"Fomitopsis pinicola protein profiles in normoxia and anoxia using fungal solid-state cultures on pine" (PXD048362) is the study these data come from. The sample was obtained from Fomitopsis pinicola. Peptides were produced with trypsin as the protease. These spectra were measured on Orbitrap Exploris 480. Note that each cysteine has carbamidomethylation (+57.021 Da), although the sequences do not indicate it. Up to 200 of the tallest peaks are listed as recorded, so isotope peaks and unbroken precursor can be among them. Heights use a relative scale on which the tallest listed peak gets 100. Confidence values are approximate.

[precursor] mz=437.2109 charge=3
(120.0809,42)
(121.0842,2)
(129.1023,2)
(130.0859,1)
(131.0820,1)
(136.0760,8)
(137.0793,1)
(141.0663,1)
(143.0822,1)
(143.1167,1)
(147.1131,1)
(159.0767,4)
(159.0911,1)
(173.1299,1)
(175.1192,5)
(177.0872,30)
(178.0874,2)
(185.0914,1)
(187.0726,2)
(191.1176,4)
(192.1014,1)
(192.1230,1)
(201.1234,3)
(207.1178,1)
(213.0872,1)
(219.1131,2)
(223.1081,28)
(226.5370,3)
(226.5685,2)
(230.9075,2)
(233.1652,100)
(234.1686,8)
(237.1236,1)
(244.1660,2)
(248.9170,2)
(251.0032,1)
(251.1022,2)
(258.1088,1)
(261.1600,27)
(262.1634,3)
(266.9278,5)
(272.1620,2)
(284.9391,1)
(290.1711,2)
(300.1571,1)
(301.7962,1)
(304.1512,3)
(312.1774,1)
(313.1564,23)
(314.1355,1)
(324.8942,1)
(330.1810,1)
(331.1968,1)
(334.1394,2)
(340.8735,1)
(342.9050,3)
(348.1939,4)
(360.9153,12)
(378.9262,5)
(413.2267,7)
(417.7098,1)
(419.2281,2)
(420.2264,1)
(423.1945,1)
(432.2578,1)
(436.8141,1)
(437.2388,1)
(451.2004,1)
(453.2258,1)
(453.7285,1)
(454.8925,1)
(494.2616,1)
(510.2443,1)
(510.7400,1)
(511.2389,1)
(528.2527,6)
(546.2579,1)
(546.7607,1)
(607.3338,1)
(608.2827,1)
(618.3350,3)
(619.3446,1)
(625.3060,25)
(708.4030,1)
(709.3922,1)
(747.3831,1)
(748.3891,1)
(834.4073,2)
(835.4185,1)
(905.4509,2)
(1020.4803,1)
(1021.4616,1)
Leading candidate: FAADASEWKER, probability 0.99
Modified residues: none
Calculated monoisotopic mass: 1308.6099 Da
Bond coverage: 8 of 10
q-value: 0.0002
From protein: RanBD1 domain-containing protein (FOMPIDRAFT_1026500, S8F3M4)
Precursor neutral mass: 1308.611 Da
Residues whose order the peaks leave open: F1-A2, K9-E10
Labelled peaks: immonium F = 120.0809, immonium F+i = 121.0842, immonium W = 159.0911, y1 = 175.1192, a2 = 191.1176, a2+i = 192.1230, b2 = 219.1131, y6(2+) = 417.7098, y3 = 432.2578, y7(2+) = 453.2258, y8(2+) = 510.7400, y8(2+)+i = 511.2389, y9(2+) = 546.2579, y9(2+)+i = 546.7607, y4 = 618.3350, y5 = 747.3831, y5+i = 748.3891, y6 = 834.4073, y7 = 905.4509, y8 = 1020.4803